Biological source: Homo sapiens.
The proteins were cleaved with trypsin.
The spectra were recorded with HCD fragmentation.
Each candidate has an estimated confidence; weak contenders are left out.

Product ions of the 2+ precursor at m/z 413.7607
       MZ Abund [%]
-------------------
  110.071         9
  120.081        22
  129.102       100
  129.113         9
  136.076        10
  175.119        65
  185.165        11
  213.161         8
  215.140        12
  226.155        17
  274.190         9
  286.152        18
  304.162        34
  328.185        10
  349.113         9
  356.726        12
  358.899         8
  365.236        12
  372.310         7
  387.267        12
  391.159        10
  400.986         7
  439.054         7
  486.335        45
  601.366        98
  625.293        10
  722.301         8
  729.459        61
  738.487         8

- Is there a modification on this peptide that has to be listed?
  The answer is no.

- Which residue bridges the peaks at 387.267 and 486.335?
  The match is valine (V): gap 99.068, residue mass 99.068.

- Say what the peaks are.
  m/z 175.119: y1
m/z 274.190: y2
m/z 387.267: y3
m/z 486.335: y4
m/z 601.366: y5
m/z 729.459: y6
m/z 365.236: y6^2
m/z 226.155: b2
m/z 356.726: y6-NH3^2
m/z 185.165: internal-VL-CO
m/z 213.161: internal-VL
m/z 328.185: internal-DVL
m/z 129.113: Imm-R

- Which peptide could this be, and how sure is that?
  PKDVLVR [almost certain, 99%]